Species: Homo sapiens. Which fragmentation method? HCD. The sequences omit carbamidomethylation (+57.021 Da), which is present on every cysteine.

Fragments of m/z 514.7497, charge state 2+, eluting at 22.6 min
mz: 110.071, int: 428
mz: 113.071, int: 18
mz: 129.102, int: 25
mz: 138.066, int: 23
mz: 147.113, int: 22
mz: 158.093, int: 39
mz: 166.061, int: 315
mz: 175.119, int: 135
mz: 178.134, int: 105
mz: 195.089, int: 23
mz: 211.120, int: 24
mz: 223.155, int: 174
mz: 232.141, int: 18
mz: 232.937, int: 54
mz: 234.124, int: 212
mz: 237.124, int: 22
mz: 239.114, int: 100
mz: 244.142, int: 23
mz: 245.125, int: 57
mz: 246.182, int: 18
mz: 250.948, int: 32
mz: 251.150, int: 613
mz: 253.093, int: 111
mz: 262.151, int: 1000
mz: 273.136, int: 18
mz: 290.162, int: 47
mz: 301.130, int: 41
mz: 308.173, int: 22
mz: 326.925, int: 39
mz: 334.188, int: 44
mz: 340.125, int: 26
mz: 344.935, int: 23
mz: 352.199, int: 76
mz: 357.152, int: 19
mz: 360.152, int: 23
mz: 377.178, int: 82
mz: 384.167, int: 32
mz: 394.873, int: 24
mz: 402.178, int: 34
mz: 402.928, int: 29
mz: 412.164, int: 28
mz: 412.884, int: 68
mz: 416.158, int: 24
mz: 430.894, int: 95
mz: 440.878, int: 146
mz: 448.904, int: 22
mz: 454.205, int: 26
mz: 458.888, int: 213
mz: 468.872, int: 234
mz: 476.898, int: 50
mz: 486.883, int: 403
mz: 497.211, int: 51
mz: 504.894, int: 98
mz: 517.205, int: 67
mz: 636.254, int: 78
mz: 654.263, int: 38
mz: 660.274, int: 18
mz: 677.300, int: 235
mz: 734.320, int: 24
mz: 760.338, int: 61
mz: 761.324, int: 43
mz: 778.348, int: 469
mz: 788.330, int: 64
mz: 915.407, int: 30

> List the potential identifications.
{"LHTYHDSR": 0.99}

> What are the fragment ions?
| m/z | ion |
|---|---|
| 175.119 | y1 |
| 262.151 | y2 |
| 377.178 | y3 |
| 677.300 | y5 |
| 778.348 | y6 |
| 915.407 | y7 |
| 251.150 | b2 |
| 352.199 | b3 |
| 158.093 | y1-NH3 |
| 244.142 | y2-H2O |
| 245.125 | y2-NH3 |
| 360.152 | y3-NH3 |
| 497.211 | y4-NH3 |
| 660.274 | y5-NH3 |
| 760.338 | y6-H2O |
| 761.324 | y6-NH3 |
| 334.188 | b3-H2O |
| 223.155 | a2 |
| 211.120 | int(HT-CO) |
| 239.114 | int(HT) |
| 253.093 | int(HD) |
| 273.136 | int(YH-CO) |
| 301.130 | int(YH) |
| 340.125 | int(HDS) |
| 384.167 | int(HTY-H2O) |
| 402.178 | int(HTY) |
| 416.158 | int(YHD) |
| 517.205 | int(TYHD) |
| 110.071 | imm(H) |